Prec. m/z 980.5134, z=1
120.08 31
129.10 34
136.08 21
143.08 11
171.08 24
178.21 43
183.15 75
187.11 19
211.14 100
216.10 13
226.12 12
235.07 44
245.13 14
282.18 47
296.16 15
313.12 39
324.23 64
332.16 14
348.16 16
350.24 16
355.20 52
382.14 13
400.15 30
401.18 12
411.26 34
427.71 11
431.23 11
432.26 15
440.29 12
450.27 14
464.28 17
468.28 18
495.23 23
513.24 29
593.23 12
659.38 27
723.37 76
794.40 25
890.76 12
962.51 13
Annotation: 723.37 y(6)+; 324.23 PIL internal; 355.20 b(4)+; 282.18 API internal; 313.12 y(2)+; 411.26 PILS internal; 120.08 imm F; 400.15 y(3)+; 513.24 y(4)+; 659.38 y(6)-CH4SO+; 794.40 y(7)+; 495.23 y(4)-H2O+; 187.11 b(2)+; 468.28 b(5)+; 348.16 LSM[Oxidation] internal; 450.27 b(5)-H2O+; 962.51 precursor-H2O+; 382.14 y(3)-H2O+; 440.29 a(5)+
Best candidate: SVAPILSM[Oxidation]F (prob. 0.99)
Formula: C45H73N9O13S | Calculated monoisotopic mass: 979.5049 Da | Bonds covered: 6 of 8 | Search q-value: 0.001 | Protein's organism: Homo sapiens | Order not shown by the fragments: S1-V2, M8-F9

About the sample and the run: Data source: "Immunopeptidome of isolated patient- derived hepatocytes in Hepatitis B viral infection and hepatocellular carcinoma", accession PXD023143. The origin of the sample is Homo sapiens. Sample conditions: extract: HLA-I bound peptides (immunoprecipitation). The peptides were measured without protease digestion. The mass spectrometer used was Orbitrap Fusion Lumos, with HCD as the fragmentation method.